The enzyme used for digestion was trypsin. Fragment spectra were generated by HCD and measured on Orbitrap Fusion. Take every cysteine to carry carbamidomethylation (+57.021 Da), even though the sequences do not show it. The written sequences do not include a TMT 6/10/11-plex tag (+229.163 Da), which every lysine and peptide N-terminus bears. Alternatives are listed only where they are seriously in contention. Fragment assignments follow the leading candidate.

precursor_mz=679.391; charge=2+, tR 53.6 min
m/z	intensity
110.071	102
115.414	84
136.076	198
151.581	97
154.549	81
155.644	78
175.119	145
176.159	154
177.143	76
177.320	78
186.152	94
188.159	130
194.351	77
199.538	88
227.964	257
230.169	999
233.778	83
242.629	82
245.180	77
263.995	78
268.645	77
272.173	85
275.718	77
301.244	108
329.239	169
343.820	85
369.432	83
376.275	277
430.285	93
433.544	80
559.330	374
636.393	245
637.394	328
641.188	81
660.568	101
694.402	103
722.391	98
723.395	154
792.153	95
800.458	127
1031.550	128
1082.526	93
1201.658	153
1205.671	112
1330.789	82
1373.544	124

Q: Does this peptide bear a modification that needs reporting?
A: None to report.

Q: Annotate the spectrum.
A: 376.275 y(1) +K | 636.393 y(3) +PY | 329.239 b(1) +V | 430.285 b(2) +T | 559.330 b(3) +E | 722.391 b(4) +Y | 301.244 a(1) | 694.402 a(4) | 136.076 Y immonium | 230.169 whole tag

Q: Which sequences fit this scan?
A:
- VTEYPYK: fairly high, 90%

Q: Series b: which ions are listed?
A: b1, b2, b3 and b4.

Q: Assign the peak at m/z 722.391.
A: m/z 722.391 corresponds to b(4), i.e. the first 4 residues (VTEY), charge 1+.

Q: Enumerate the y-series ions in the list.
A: y1 and y3.

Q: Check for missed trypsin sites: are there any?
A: Count: 0.